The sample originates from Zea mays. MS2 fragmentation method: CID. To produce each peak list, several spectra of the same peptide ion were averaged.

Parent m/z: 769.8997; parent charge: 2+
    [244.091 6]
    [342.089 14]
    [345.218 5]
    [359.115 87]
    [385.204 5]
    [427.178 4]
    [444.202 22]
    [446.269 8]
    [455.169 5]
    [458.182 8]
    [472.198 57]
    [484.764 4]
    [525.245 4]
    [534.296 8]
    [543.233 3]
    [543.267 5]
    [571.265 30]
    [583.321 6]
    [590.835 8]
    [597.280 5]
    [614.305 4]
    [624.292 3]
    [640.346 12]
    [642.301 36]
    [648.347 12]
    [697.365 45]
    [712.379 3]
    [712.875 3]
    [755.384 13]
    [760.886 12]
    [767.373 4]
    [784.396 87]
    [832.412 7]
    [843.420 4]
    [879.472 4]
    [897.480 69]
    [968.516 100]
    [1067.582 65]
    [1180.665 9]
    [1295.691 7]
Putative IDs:
* DQDIVALSGGHTLGR [very high, 99%]
PTMs: none; Explained intensity: 95%
Annotated peaks: 244.091 [b2]; 342.089 [b3-NH3]; 345.218 [y3]; 359.115 [b3]; 444.202 [a4]; 446.269 [y4]; 455.169 [b4-NH3]; 472.198 [b4]; 484.764 [y10++]; 534.296 [y11++]; 543.267 [a5]; 571.265 [b5]; 583.321 [y5]; 590.835 [y12++]; 614.305 [a6]; 624.292 [b6-H2O]; 640.346 [y6]; 642.301 [b6]; 648.347 [y13++]; 697.365 [y7]; 712.379 [y14++]; 712.875 [y14++ isotope]; 755.384 [b7]; 760.886 [precursor-H2O++]; 767.373 [y8-NH3]; 784.396 [y8]; 879.472 [y9-H2O]; 897.480 [y9]; 968.516 [y10]; 1067.582 [y11]; 1180.665 [y12]; 1295.691 [y13]